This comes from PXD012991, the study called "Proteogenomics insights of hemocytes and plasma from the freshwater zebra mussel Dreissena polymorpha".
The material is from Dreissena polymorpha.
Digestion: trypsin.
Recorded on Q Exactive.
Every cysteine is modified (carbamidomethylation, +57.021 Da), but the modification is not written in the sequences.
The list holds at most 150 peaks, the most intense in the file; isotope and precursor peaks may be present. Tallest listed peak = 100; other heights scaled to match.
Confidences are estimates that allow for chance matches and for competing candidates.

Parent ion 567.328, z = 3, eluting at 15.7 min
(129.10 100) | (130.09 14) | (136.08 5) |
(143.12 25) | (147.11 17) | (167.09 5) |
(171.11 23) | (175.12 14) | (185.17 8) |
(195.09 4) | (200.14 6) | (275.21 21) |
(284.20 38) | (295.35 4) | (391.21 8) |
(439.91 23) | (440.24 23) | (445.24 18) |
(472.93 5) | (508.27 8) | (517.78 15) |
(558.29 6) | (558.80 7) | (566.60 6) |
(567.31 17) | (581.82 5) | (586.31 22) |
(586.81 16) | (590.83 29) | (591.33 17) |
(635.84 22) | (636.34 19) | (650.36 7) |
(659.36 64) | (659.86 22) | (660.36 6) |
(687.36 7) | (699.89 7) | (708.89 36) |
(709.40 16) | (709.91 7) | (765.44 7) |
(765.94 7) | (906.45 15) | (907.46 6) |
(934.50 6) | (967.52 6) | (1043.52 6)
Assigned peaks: y1-H2O (129.10), y1-NH3 (130.09), a2 (143.12), y1 (147.11), int HG-CO (167.09), b2 (171.11), int HG (195.09), y2 (275.21), b3 (284.20), y14+++ (472.93), y12-H2O++ (581.82), y12++ (590.83), y12++ iso1 (591.33), y13-H2O++ (650.36), y13++ (659.36), y13++ iso1 (659.86), y13++ iso2 (660.36), y14-H2O++ (699.89), y14++ (708.89), y14++ iso1 (709.40), y15++ (765.44), y15++ iso1 (765.94)
Best hit: GLIVHGRPSGGISGHKK (prob. 90%)
Modified residues: none; Formula: C74H126N26O20; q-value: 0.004; Protein match: Malic enzyme NAD-binding domain-containing protein (DPMN_050874, A0A9D4CIQ5)